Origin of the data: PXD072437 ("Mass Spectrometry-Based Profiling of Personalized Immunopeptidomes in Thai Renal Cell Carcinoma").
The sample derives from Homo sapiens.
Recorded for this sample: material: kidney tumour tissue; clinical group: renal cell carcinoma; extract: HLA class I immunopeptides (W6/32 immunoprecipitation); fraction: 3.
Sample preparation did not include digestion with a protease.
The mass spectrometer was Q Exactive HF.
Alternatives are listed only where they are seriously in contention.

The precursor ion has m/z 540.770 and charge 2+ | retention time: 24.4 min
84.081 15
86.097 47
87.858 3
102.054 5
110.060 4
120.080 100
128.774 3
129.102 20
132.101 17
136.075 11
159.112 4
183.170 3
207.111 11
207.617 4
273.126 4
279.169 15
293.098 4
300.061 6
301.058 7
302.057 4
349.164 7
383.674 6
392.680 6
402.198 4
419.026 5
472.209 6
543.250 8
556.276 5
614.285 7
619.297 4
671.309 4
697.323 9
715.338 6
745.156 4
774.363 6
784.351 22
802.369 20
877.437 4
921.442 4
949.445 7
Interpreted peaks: {"imm F": 120.080, "imm L/I": 86.097, "b8-H2O": 784.351, "b8": 802.369, "y1": 132.101, "y2": 279.169, "b7-H2O": 697.323, "b5": 543.250, "b7-H2O++": 349.164, "b6": 614.285, "b9": 949.445, "b4": 472.209, "b8-H2O++": 392.680, "b7": 715.338, "imm E": 102.054, "a9": 921.442}
What it could be:
#1 READAATSFL (prob. 0.99)
Modified residues: none | Formula: C46H73N13O17 | Theoretical neutral mass: 1079.5247 Da | Explained intensity: 67% | Bonds covered: 6 of 9 | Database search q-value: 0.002 | Source protein: Ankyrin-1 (ANK1, P16157) | Species: Homo sapiens | Order not shown by the fragments: R1-D4